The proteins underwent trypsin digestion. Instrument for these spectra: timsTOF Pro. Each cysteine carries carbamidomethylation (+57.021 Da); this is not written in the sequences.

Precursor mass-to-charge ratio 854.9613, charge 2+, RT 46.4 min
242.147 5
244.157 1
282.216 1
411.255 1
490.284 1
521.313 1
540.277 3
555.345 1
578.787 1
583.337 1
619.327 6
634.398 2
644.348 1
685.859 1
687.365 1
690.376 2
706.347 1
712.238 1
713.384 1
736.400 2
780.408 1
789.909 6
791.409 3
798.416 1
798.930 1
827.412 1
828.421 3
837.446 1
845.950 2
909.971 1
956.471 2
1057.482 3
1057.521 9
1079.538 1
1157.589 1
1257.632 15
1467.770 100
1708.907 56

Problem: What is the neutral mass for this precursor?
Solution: 1707.908 Da, found by subtracting 1.00728 from the m/z and multiplying the difference by 2.

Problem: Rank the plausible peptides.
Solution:
* LQPITVTEHAETLEK 99%

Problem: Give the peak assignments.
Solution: {"y4": 490.284, "y5": 619.327, "y6": 690.376, "y7": 827.412, "y8": 956.471, "y9": 1057.521, "y10^2": 578.787, "y11": 1257.632, "y12^2": 685.859, "y13": 1467.770, "y14^2": 798.416, "b2": 242.147, "y14-NH3^2": 789.909, "b6-H2O": 634.398, "p-H2O^2": 845.950, "p": 1708.907, "int(PITV)": 411.255}

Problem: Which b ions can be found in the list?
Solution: b2.

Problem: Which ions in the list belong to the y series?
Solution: y4, y5, y6, y7, y8, y9, y10, y11, y12, y13 and y14.

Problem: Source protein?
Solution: Ribosomal subunit interface protein (SAMN05444388_101605, A0A1M5GXE8), residues 67 to 81 (shared; other genes: 1).